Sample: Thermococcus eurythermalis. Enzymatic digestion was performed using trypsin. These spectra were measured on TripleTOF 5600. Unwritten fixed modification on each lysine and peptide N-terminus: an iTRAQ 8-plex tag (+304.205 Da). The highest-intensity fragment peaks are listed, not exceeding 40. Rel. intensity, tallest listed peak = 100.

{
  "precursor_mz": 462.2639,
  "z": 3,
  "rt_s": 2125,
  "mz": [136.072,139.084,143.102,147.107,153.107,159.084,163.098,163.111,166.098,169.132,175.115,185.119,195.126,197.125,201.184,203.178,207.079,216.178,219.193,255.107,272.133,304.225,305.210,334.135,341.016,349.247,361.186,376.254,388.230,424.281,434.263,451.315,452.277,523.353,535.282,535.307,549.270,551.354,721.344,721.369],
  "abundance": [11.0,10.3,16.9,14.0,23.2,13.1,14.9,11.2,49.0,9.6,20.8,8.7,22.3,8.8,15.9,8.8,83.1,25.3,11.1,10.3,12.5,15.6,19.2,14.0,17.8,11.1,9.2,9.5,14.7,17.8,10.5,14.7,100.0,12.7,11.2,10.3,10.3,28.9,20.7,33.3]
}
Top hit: FVIGEFVNR - very high, 99%
Molecular formula: C58[13C]7H101N16[15N]O16; Precursor mass error: -8.6 ppm; Share of listed intensity explained: 33%; Bonds covered: 6 of 8; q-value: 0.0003; Source protein: 2-oxoglutarate synthase (TEU_08755, A0A097QVB9); Order not fixed by the main ion series: G4-E5, V7-N8
Peak labels: 175.115 -> y1, 388.230 -> y3, 535.307 -> y4, 721.369 -> y6, 361.186 -> y6^2, 452.277 -> b1, 551.354 -> b2, 272.133 -> y2-NH3, 424.281 -> a1, 523.353 -> a2